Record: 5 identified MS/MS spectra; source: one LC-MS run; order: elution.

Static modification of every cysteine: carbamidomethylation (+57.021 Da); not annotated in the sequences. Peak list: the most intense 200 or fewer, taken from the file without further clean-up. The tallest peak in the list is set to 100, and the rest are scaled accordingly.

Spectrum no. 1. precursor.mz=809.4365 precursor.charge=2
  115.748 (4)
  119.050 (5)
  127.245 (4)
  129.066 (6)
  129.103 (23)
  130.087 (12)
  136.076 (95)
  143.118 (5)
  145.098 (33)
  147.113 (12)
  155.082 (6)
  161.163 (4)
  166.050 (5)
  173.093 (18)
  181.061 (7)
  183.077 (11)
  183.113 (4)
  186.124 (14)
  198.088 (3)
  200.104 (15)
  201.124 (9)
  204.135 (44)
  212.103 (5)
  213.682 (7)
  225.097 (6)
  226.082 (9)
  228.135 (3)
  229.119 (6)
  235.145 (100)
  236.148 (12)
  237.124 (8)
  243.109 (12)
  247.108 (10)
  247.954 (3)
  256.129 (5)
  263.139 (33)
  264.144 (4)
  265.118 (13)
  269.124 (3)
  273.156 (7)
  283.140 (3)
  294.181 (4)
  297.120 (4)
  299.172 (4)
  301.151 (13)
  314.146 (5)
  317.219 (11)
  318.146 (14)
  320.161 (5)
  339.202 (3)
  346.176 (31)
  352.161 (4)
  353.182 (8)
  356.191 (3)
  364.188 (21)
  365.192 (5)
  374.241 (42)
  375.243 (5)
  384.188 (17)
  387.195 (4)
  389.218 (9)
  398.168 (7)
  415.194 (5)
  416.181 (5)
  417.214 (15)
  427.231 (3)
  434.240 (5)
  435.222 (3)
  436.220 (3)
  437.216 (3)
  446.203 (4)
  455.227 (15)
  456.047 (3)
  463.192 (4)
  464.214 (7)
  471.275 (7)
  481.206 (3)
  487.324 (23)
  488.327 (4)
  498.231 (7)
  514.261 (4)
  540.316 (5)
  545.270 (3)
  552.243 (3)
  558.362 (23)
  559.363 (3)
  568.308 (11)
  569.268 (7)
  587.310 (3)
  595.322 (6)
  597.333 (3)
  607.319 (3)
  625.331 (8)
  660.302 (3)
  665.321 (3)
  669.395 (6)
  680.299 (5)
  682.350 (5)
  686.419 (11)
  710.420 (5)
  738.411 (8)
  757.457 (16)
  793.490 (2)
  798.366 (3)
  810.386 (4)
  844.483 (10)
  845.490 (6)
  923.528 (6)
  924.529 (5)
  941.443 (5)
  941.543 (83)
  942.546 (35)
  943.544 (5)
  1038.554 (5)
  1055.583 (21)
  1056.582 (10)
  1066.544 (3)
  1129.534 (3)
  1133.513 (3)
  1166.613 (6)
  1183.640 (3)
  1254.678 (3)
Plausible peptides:
  VYTAQNPSAQALGLGK (99%)
Elemental formula: C71H116N20O23; Explained intensity: 76%
Marked peaks: y1-H2O (129.103), y1-NH3 (130.087), immonium Y (136.076), internal-TA-CO (145.098), y1 (147.113), internal-TA-H2O (155.082), internal-TA (173.093), y2-H2O (186.124), internal-AQ (200.104), y2 (204.135), internal-NP (212.103), internal-GLG (228.135), a2 (235.145), a2+i (236.148), internal-YT-CO (237.124), internal-QN (243.109), internal-YT-H2O (247.108), internal-PSA (256.129), b2 (263.139), b2+i (264.144), internal-YT (265.118), internal-TAQ-H2O (283.140), internal-TAQ (301.151), internal-AQN (314.146), y3 (317.219), b3-H2O (346.176), b3 (364.188), b3+i (365.192), y4 (374.241), y4+i (375.243), internal-PSAQ (384.188), internal-TAQN (415.194), b4-H2O (417.214), b4 (435.222), internal-PSAQA (455.227), internal-YTAQ (464.214), y10^2 (471.275), y5 (487.324), y5+i (488.327), b5-H2O (545.270), y6 (558.362), y6+i (559.363), internal-PSAQAL (568.308), b6-NH3 (660.302), y7-NH3 (669.395), y7 (686.419), y8 (757.457), y9 (844.483), y9+i (845.490), y10-H2O (923.528), y10-H2O+i (924.529), y10 (941.543), y10+i (942.546), y10+2i (943.544), y11-NH3 (1038.554), y11 (1055.583), y11+i (1056.582), y12-NH3 (1166.613), y12 (1183.640), y13 (1254.678)

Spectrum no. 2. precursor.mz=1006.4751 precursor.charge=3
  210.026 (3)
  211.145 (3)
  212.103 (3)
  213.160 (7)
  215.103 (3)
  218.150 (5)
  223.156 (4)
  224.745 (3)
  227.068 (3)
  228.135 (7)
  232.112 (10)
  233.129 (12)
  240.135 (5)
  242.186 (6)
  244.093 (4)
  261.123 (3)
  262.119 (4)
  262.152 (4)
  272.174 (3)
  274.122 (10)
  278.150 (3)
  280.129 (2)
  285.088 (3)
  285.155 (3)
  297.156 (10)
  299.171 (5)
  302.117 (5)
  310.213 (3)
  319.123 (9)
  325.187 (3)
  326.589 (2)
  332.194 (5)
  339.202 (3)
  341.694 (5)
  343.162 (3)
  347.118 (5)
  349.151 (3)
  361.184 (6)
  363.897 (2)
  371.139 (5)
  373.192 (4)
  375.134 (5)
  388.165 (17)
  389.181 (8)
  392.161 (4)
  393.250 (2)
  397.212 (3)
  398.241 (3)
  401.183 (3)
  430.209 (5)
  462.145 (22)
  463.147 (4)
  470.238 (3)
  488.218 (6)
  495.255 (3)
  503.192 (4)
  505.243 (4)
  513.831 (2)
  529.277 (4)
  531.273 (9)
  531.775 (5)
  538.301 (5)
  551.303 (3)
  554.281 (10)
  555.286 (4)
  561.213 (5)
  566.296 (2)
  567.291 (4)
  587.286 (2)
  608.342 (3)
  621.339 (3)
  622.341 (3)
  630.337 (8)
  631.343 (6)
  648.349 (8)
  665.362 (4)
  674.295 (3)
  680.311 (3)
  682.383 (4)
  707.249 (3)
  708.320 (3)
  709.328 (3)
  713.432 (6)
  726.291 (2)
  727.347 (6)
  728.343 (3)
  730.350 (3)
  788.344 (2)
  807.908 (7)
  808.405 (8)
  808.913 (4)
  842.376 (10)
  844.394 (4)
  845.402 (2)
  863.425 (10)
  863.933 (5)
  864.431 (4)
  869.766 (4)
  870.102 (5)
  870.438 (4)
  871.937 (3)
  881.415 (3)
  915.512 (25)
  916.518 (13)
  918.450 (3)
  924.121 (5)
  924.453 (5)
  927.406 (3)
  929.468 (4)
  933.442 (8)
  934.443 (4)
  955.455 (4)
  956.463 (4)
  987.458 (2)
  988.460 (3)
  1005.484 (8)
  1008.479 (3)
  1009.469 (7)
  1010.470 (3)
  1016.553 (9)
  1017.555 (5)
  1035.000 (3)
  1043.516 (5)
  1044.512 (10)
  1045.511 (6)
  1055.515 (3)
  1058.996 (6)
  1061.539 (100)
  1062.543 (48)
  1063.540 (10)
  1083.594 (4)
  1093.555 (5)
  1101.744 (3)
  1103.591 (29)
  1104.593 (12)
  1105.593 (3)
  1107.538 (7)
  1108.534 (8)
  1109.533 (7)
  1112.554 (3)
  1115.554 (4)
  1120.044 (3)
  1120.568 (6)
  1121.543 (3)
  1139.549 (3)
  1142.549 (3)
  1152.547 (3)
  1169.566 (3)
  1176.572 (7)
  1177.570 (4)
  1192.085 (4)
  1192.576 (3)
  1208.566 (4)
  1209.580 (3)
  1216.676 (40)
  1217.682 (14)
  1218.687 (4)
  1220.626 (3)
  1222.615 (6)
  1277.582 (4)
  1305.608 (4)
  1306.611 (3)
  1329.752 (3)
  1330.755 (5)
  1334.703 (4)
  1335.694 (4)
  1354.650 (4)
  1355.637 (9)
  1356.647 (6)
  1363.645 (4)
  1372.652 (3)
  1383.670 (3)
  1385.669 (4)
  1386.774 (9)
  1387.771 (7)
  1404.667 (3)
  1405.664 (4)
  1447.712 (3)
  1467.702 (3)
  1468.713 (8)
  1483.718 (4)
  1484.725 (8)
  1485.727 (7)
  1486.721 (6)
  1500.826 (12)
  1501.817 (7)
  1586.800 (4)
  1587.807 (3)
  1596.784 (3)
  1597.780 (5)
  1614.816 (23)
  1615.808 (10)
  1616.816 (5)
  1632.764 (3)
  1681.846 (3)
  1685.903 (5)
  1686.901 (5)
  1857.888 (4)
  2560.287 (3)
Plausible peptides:
  NLCWDVLCVDQPLVEDPRSPEYNAK (99%)
Elemental formula: C131H201N35O43S2; Explained intensity: 38%
Marked peaks: y2 (218.150), b2 (228.135), internal-PLV (310.213), y3 (332.194), internal-QPL (339.202), internal-VDQ (343.162), internal-YNA (349.151), y6^2 (361.184), b3-NH3 (371.139), internal-VLC (373.192), internal-CVD (375.134), b3 (388.165), internal-WDV (401.183), internal-CWD (462.145), internal-CWD+i (463.147), internal-RSPE (470.238), internal-DVLC (488.218), y4 (495.255), internal-CVDQ (503.192), y9^2 (531.273), y9^2+i (531.775), internal-PLVED (554.281), internal-PLVED+i (555.286), internal-CWDV (561.213), internal-PRSPE (567.291), internal-PRSPEY (730.350), b6 (788.344), y14^2 (807.908), y14^2+i (808.405), y14^2+2i (808.913), y15-NH3^2 (863.425), y15-NH3^2+i (863.933), y15-NH3^2+2i (864.431), y15^2 (871.937), y16^2 (929.468), y9-H2O (1043.516), y9-NH3 (1044.512), y9-NH3+i (1045.511), y18^2 (1058.996), y9 (1061.539), y9+i (1062.543), y9+2i (1063.540), y19^2 (1115.554), y10 (1176.572), y10+i (1177.570), y11 (1305.608), y11+i (1306.611), y12 (1404.667), y12+i (1405.664), y14-H2O (1596.784), y14-NH3 (1597.780), y14 (1614.816), y14+i (1615.808), y14+2i (1616.816), y16 (1857.888)

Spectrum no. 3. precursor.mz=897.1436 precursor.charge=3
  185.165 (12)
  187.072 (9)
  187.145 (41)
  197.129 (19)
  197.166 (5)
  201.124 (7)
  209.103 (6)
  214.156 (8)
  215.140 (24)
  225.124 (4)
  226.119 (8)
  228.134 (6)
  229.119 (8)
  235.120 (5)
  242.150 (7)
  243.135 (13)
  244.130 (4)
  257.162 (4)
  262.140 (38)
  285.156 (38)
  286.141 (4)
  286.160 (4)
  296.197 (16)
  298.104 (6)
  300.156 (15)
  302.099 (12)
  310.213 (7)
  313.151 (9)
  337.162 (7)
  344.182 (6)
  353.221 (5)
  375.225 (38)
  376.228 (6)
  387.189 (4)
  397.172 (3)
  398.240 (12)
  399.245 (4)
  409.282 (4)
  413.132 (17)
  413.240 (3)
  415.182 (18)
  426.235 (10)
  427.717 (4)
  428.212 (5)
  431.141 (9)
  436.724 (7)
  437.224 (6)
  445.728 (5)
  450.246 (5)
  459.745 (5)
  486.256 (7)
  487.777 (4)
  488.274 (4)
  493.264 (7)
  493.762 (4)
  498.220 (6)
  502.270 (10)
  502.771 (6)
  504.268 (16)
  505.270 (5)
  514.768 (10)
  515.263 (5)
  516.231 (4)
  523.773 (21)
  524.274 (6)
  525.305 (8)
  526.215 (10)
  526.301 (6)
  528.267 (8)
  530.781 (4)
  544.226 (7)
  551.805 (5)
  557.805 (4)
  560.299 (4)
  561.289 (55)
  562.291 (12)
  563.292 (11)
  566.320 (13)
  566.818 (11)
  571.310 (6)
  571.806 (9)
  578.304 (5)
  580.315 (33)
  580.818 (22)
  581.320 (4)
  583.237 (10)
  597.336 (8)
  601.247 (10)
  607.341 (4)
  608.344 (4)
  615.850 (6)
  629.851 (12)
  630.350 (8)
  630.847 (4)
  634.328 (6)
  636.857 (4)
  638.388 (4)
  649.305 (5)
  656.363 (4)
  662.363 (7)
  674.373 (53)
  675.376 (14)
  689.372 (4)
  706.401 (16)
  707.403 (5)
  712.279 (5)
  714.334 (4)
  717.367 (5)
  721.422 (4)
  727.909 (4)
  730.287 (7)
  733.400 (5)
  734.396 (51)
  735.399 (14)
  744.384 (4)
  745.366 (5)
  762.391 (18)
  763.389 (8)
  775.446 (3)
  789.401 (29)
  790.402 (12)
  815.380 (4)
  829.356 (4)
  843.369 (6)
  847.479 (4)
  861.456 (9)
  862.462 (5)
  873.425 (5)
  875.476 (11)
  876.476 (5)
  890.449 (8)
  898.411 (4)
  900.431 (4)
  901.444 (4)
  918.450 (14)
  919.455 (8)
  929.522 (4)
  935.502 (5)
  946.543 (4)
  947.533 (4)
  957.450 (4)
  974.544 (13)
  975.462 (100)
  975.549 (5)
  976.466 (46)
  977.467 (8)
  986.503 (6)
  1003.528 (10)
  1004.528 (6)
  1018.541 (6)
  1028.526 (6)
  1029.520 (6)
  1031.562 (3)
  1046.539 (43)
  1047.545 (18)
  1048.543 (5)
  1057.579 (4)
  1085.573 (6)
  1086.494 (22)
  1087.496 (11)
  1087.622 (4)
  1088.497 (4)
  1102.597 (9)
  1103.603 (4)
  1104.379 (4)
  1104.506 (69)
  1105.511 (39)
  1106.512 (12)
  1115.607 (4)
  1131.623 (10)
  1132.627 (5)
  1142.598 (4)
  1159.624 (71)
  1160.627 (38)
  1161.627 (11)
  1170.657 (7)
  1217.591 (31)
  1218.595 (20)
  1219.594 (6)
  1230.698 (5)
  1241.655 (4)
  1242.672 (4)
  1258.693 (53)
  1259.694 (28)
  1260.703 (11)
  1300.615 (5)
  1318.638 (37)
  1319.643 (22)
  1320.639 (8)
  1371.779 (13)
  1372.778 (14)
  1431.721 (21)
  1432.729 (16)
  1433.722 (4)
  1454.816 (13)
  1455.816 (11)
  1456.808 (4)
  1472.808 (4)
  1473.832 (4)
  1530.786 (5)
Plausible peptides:
  GVQIQAHPSQLVLTLEGEDLGELDK (99%)
Elemental formula: C117H193N31O41; Explained intensity: 76%
Marked peaks: internal-EG (187.072), internal-LT-CO (187.145), internal-LT-H2O (197.129), internal-DL-CO (201.124), internal-AH (209.103), internal-QI-CO (214.156), internal-LT (215.140), internal-LE-H2O (225.124), internal-VQ (228.134), internal-DL (229.119), internal-HP (235.120), internal-QI (242.150), internal-LE (243.135), y2-H2O (244.130), a3 (257.162), y2 (262.140), b3 (285.156), internal-DLG (286.141), b3+i (286.160), internal-LEG (300.156), internal-GED (302.099), internal-PSQ (313.151), internal-QAH (337.162), internal-TLE (344.182), y3 (375.225), y3+i (376.228), b4 (398.240), b4+i (399.245), internal-LGEL (413.240), internal-GEDL (415.182), internal-PSQL (426.235), internal-EGED (431.141), internal-IQAH (450.246), b9^2 (459.745), y4-H2O (486.256), y4 (504.268), y4+i (505.270), b10-H2O^2 (514.768), b10^2 (523.773), b10^2+i (524.274), internal-PSQLV (525.305), b5 (526.301), y5 (561.289), y5+i (562.291), b11-H2O^2 (571.310), b11-NH3^2 (571.806), b11^2 (580.315), b11^2+i (580.818), b11^2+2i (581.320), b6 (597.336), b12^2 (629.851), b12^2+i (630.350), b12^2+2i (630.847), internal-PSQLVL (638.388), y6-H2O (656.363), y6 (674.373), y6+i (675.376), a7 (706.401), a7+i (707.403), b7-NH3 (717.367), b14-H2O^2 (727.909), b7 (734.396), b7+i (735.399), y7 (789.401), y7+i (790.402), y8-H2O (900.431), y8 (918.450), y8+i (919.455), y9-H2O (957.450), y9 (975.462), y9+i (976.466), y9+2i (977.467), a10 (1018.541), b10-H2O (1028.526), b10-H2O+i (1029.520), b10 (1046.539), b10+i (1047.545), b10+2i (1048.543), y10-H2O (1086.494), y10-H2O+i (1087.496), y10-H2O+2i (1088.497), y10 (1104.506), y10+i (1105.511), y10+2i (1106.512), a11 (1131.623), a11+i (1132.627), b11-NH3 (1142.598), b11 (1159.624), b11+i (1160.627), b11+2i (1161.627), y11 (1217.591), y11+i (1218.595), y11+2i (1219.594), a12 (1230.698), b12-NH3 (1241.655), b12 (1258.693), b12+i (1259.694), b12+2i (1260.703), y12 (1318.638), y12+i (1319.643), y12+2i (1320.639), b13 (1371.779), b13+i (1372.778), y13 (1431.721), y13+i (1432.729), y13+2i (1433.722), b14-H2O (1454.816), b14-H2O+i (1455.816), b14-H2O+2i (1456.808), y14 (1530.786)

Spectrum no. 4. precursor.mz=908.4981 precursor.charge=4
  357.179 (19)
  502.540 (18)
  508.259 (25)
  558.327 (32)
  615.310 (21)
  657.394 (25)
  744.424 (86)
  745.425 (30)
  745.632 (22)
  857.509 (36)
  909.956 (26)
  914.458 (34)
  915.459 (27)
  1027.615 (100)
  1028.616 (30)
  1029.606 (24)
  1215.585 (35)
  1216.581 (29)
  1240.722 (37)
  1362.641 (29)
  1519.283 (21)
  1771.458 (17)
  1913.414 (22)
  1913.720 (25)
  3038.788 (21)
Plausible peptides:
  SNDGKIEGLTAEFVNLEFLSLINVGLISVSNLPK (90%)
Elemental formula: C164H268N40O52; Explained intensity: 72%
Marked peaks: internal-NLE (357.179), b10^2 (508.259), y5 (558.327), b6 (615.310), y6 (657.394), y7 (744.424), y7+i (745.425), y8 (857.509), b9 (914.458), b9+i (915.459), y10 (1027.615), y10+i (1028.616), b12 (1215.585), b12+i (1216.581), y12 (1240.722)

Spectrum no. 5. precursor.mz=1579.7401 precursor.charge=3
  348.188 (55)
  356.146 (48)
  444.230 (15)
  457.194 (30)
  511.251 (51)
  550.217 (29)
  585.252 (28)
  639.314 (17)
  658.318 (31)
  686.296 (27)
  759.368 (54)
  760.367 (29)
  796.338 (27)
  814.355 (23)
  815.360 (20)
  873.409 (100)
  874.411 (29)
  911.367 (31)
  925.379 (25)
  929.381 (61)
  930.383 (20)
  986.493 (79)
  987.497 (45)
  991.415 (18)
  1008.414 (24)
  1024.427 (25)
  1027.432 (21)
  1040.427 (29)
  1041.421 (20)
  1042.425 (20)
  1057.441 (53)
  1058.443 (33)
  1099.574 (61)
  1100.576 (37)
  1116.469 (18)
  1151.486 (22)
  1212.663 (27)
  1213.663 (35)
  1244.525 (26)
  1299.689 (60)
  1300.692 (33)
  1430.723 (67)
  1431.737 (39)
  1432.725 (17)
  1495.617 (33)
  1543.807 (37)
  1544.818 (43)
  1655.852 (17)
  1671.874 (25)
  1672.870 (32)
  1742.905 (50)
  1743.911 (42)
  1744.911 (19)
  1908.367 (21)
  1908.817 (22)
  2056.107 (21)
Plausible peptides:
  [Acetyl]-PEETQTQDQPM[Oxidation]EEEEVETFAFQAEIAQLMSLIINTFYSNK (90%)
Elemental formula: C207H314N48O75S2; Explained intensity: 57%
Marked peaks: y3 (348.188), internal-AQLM (444.230), y4 (511.251), y5 (658.318), y6 (759.368), y6+i (760.367), y7 (873.409), y7+i (874.411), y8 (986.493), y8+i (987.497), y9 (1099.574), y9+i (1100.576), y10 (1212.663), y10+i (1213.663), y11 (1299.689), y11+i (1300.692), y12 (1430.723), y12+i (1431.737), y13 (1543.807), y13+i (1544.818), y14 (1671.874), y14+i (1672.870), y15 (1742.905), y15+i (1743.911), y15+2i (1744.911)

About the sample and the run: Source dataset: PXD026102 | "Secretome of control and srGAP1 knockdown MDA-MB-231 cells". Sample source (organism): Homo sapiens. The sample: strain: MDA-MB-231; material: conditioned medium (secretome); health: breast cancer; time: 48 h conditioning. The protease used was trypsin. The instrument used was Q Exactive HF.